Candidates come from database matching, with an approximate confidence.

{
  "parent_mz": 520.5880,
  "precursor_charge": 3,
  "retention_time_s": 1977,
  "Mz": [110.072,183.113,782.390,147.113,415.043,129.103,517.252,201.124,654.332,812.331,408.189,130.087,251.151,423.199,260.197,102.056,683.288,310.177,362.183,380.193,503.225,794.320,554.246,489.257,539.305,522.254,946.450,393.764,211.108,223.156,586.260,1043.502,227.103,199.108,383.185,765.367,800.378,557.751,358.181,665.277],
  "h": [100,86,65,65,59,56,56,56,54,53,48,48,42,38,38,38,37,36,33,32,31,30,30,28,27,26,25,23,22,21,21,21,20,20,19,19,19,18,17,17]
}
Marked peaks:
147.113  y_1 +K
260.197  y_2 +L
946.450  y_8
1043.502  y_9 +P
522.254  y_9^2
251.151  b_2 +HL
380.193  b_3 +E
517.252  b_4 +H
557.751  b_9^2
586.260  b_10^2 +G
129.103  y_1-H2O
130.087  y_1-NH3
800.378  y_7-NH3
362.183  b_3-H2O
223.156  a_2
489.257  a_4
102.056  immonium E
110.072  immonium H
Best candidate: HLEHPEQQDGQ(deam)LK (high)
Mods: deamidation on Q11
Chemical formula: C66H102N20O24
Precursor error: +2.9 ppm
Intensity explained: 46%
Organism: Homo sapiens
Order not fixed by the main ion series: H1-L2, E6-D9

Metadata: The sample was taken from Homo sapiens. Sample details: material: stimulated saliva; extract: LysC and trypsin digest; method: nano-LC C18 reversed phase, Q Exactive HF, top12 DDA HCD. Digestion enzyme: trypsin. Fragmentation by HCD.